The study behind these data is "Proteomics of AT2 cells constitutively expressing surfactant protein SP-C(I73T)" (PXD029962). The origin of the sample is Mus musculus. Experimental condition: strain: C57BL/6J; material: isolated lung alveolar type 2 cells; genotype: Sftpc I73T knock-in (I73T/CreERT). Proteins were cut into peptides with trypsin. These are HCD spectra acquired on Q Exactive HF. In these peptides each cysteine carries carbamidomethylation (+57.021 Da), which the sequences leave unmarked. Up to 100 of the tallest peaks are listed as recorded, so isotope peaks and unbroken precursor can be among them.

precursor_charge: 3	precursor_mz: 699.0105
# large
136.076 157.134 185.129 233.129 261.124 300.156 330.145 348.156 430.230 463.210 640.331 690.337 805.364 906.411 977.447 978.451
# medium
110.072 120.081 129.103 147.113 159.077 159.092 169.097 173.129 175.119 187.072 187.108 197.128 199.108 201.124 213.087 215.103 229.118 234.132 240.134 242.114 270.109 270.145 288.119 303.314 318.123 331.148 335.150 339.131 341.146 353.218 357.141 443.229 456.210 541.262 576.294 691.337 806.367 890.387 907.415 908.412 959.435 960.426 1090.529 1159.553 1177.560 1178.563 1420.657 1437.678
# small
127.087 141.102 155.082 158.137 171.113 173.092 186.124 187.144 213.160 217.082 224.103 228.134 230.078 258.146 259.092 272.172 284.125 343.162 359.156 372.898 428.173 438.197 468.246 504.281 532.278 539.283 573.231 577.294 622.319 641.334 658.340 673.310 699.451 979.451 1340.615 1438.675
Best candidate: ALDATSVPYSIATDNLQCR
Certainty: firm
Calculated monoisotopic mass: 2094.0052 Da | Bonds covered: 13 of 18 | From protein: Tektin-4 (Tekt4, Q149S1) | Residues: 141-159 | Species: Mus musculus
Ion assignments: 977.447 y8, 157.134 a2, 906.411 y7, 690.337 y5, 300.156 b3, 233.129 PY-CO internal, 348.156 PYS internal, 330.145 PYS-H2O internal, 185.129 b2, 805.364 y6, 978.451 y8 13C, 463.210 y3, 136.076 imm(Y), 640.331 b7-H2O, 261.124 PY internal, 907.415 y7 13C, 335.150 y2, 576.294 y4, 1437.678 y12, 691.337 y5 13C, 270.109 DAT-H2O internal, 175.119 y1, 1177.560 y10, 1178.563 y10 13C, 1090.529 y9, 960.426 y8-NH3, 187.072 DA internal, 173.129 SI-CO internal, 959.435 y8-H2O, 1159.553 y10-H2O, 187.108 SV internal, 229.118 LD internal, 288.119 DAT internal, 318.123 y2-NH3, 201.124 SI internal, 541.262 b6-H2O, 908.412 y7 13C2, 1420.657 y12-NH3, 159.077 DA-CO internal, 197.128 VP internal, 806.367 y6 13C, 169.097 SV-H2O internal, 234.132 PY-CO internal 13C, 331.148 PYS-H2O internal 13C, 577.294 y4 13C, 155.082 AT-H2O internal, 230.078 DN internal, 1438.675 y12 13C, 173.092 AT internal, 228.134 NL internal, 979.451 y8 13C2, 158.137 a2 13C, 343.162 DNL internal, 217.082 TD internal, 532.278 PYSIA internal, 658.340 b7, 673.310 y5-NH3, 641.334 b7-H2O 13C